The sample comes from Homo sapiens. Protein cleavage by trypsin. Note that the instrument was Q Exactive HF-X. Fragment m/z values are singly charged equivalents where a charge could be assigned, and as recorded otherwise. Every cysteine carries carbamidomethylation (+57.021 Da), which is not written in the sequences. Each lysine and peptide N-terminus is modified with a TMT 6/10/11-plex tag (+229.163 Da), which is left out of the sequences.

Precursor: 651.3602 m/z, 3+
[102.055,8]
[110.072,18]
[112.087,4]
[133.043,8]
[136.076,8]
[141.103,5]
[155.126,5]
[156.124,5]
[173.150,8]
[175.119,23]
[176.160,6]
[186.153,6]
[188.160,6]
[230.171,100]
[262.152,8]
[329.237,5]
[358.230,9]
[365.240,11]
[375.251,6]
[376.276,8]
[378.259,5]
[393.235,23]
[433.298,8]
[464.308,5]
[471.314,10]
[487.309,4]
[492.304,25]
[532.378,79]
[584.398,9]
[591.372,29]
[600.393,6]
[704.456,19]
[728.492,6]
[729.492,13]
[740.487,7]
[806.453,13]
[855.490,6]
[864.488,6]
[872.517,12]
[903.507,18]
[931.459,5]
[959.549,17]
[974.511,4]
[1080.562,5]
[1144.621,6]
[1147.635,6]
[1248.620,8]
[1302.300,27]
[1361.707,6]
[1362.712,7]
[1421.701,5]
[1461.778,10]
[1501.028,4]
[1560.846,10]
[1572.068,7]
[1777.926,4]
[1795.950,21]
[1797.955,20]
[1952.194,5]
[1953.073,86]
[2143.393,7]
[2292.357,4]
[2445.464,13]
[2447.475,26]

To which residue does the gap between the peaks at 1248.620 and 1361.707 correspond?
Between the peaks lies a gap of 113.087, matching leucine or isoleucine (L/I), for which the residue mass is 113.084.

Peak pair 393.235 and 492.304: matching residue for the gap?
It works out to 99.069, which fits valine (V) (residue mass 99.068).

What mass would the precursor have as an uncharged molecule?
1951.059 Da, i.e. (m/z − 1.00728) × 3.

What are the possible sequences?
YVVLCESPQDKR (99%)

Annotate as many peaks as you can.
- 230.171: cleaved tag
- 532.378: y2
- 591.372: b3
- 492.304: b2
- 175.119: y1
- 393.235: b1
- 704.456: b4
- 959.549: y6
- 872.517: y5
- 365.240: a1
- 133.043: C(cam) immonium
- 1248.620: y8
- 102.055: E immonium
- 136.076: Y immonium
- 1362.712: y9 13C
- 1361.707: y9
- 864.488: b5
- 855.490: y5-NH3
- 1080.562: b7
- 464.308: a2
- 112.087: R-NH3 immonium

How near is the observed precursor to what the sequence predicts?
Theoretical m/z 651.3607; mass error -0.8 ppm.

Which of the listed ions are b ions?
b1, b2, b3, b4, b5 and b7.

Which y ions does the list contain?
y1, y2, y5, y6, y8 and y9.

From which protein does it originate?
TBC1 domain family member 15 (TBC1D15, Q8TC07), residues 180 to 191.